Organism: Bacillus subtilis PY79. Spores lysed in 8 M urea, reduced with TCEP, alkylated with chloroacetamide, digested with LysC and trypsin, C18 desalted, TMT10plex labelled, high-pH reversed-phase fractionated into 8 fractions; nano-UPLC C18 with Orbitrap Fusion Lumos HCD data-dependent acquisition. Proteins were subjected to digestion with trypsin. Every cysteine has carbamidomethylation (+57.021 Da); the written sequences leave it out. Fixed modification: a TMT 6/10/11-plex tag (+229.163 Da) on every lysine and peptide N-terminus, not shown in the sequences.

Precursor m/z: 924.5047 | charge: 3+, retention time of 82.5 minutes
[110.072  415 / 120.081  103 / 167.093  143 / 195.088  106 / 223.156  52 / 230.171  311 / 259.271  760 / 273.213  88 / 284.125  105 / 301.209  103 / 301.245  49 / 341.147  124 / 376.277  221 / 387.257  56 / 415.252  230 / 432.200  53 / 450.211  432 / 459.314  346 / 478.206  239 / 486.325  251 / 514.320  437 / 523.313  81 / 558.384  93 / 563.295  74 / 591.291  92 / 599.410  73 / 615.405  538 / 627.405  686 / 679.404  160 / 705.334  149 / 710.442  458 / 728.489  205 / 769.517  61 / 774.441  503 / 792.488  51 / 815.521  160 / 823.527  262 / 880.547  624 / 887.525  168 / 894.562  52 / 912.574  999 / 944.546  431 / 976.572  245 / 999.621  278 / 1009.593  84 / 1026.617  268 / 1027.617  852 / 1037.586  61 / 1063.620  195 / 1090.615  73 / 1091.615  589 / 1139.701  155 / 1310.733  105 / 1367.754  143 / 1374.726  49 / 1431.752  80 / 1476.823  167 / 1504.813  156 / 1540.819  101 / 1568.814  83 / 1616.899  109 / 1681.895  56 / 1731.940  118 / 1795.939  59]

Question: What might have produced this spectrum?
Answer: ANVLM(+15.99)IGFPGEGHINPSIGVM(+15.99)K (confident, 99%)

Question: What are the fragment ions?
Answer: 110.072 is immonium H, 120.081 is immonium F, 230.171 is whole tag, 273.213 is a_1+, 284.125 is internal-PGE, 301.209 is b_1+, 341.147 is internal-PGEG, 376.277 is y_1+, 387.257 is a_2+, 415.252 is b_2+, 459.314 is y_2-CH4SO+, 478.206 is internal-PGEGH, 486.325 is a_3+, 514.320 is b_3+, 523.313 is y_2+, 558.384 is y_3-CH4SO+, 591.291 is internal-PGEGHI, 599.410 is a_4+, 615.405 is y_4-CH4SO+, 627.405 is b_4+, 679.404 is y_4+, 710.442 is b_5-CH4SO+, 728.489 is y_5-CH4SO+, 774.441 is b_5+, 792.488 is y_5+, 815.521 is y_6-CH4SO+, 823.527 is b_6-CH4SO+, 880.547 is b_7-CH4SO+, 887.525 is b_6+, 912.574 is y_7-CH4SO+, 944.546 is b_7+, 976.572 is y_7+, 1026.617 is y_8-CH4SO+, 1027.617 is b_8-CH4SO+, 1063.620 is a_8+, 1090.615 is y_8+, 1091.615 is b_8+, 1139.701 is y_9-CH4SO+, 1310.733 is b_11-CH4SO+, 1367.754 is b_12-CH4SO+, 1374.726 is b_11+, 1431.752 is b_12+, 1504.813 is b_13-CH4SO+, 1540.819 is a_13+, 1568.814 is b_13+, 1616.899 is y_14-CH4SO+, 1681.895 is b_14+, 1731.940 is b_15-CH4SO+, 1795.939 is b_15+

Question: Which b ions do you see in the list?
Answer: b1, b2, b3, b4, b5, b6, b7, b8, b11, b12, b13, b14 and b15.

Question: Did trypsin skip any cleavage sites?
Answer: Missed sites: 0.

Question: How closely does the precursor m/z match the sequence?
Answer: A theoretical m/z of 924.5045 puts the error at +0.3 ppm.

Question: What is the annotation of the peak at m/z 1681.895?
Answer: The peak at m/z 1681.895 comes from b_14+, that is, the first 14 residues (ANVLMIGFPGEGHI), charge 1+.